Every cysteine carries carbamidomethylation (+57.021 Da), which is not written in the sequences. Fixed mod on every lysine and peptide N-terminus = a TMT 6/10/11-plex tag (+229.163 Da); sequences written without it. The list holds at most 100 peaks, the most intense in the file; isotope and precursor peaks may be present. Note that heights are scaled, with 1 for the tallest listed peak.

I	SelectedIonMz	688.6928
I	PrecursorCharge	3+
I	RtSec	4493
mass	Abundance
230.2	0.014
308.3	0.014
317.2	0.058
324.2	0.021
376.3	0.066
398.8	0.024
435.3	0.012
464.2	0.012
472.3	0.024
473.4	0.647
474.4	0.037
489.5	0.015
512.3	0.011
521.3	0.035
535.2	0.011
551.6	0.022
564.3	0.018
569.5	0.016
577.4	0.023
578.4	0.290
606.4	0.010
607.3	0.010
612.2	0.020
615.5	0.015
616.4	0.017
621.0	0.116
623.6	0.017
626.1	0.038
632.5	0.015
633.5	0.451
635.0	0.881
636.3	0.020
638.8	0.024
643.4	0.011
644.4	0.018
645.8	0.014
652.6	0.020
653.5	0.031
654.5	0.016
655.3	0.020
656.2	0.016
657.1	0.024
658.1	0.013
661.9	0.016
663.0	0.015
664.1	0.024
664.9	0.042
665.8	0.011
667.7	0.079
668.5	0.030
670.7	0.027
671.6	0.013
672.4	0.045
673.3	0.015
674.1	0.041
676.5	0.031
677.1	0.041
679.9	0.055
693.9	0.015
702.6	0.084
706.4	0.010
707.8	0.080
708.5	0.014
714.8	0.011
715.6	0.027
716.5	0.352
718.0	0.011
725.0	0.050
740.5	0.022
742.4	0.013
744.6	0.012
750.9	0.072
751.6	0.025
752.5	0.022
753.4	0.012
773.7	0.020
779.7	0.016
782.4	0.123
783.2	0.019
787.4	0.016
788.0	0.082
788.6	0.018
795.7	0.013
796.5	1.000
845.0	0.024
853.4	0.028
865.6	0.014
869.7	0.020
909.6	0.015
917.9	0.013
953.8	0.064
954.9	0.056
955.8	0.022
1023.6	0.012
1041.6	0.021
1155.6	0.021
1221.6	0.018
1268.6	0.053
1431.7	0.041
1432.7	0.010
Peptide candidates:
* PHLYEGDNLYCPK | 0.99
Elemental formula: C88[13C]8H144N20[15N]2O26S
Monoisotopic mass: 2063.0552 Da
Precursor error: +0.7 ppm
Bond coverage: 8 of 12
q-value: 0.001
Residues whose order the peaks leave open: P1-L3, E5-D7
What each peak is:
317.2 → y3 2+
376.3 → y1
398.8 → y4 2+
473.4 → y2
474.4 → y2 isotope
521.3 → b7 2+
577.4 → b3
578.4 → b8 2+
633.5 → y3
635.0 → b9 2+
707.8 → b10-H2O 2+ or b10-NH3 2+
716.5 → b10 2+
740.5 → b4
796.5 → y4 or b11 2+
845.0 → b12 2+
1041.6 → b7
1155.6 → b8
1268.6 → b9
1431.7 → b10
1432.7 → b10 isotope

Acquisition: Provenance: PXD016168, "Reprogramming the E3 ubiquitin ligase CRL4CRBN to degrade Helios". Sample: Homo sapiens. Sample conditions: run type: fraction series; strain: Jurkat; material: cells; health: T-cell acute lymphoblastic leukemia cell line; time: 4 hours; tmt channels: vehicle (DMSO) x3, ALV1 1 µM, ALV2 1 µM; fraction: 10. Digestion was done with trypsin. Instrument and fragmentation method: Orbitrap Fusion Lumos, CID. Fragments were measured at unit resolution, so match them within 0.5 m/z.